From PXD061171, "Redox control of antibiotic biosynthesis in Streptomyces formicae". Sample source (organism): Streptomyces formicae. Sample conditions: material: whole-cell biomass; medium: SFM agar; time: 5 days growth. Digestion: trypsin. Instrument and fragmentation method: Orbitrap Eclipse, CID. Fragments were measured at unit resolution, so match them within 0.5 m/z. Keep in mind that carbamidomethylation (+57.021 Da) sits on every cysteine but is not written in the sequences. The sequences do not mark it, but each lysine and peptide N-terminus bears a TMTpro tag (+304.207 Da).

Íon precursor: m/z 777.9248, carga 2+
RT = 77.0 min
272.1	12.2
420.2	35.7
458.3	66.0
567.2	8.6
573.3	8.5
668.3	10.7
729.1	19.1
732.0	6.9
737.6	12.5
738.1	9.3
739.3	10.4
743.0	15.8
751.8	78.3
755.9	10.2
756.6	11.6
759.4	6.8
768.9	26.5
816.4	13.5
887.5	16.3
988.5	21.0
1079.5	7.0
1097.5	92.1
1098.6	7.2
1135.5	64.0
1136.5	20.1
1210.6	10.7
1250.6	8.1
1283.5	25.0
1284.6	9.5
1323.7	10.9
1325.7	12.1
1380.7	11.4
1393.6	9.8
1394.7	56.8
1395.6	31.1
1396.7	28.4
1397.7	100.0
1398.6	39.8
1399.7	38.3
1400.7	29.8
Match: DFTAGSVDLLGR, probability 99%
Theoretical neutral mass: 1553.8374 Da | Precursor mass error: -1.5 ppm | Bonds covered: 10 of 11 | Source protein: Uncharacterized protein (KY5_1143c, A0A291Q353) | Position in protein: 290-301 | Taxon: Streptomyces formicae | Precursor neutral mass: 1553.835 Da | Order not shown by the fragments: S6-V7
Peak assignments:
m/z 458.3: y4
m/z 573.3: y5
m/z 759.4: y7
m/z 816.4: y8
m/z 887.5: y9
m/z 988.5: y10
m/z 1135.5: y11
m/z 420.2: b1
m/z 567.2: b2
m/z 668.3: b3
m/z 739.3: b4
m/z 1097.5: b8
m/z 1210.6: b9
m/z 1323.7: b10
m/z 1380.7: b11
m/z 1079.5: b8-H2O
m/z 768.9: precursor-H2O++
m/z 1098.6: b8 13C
m/z 1136.5: y11 13C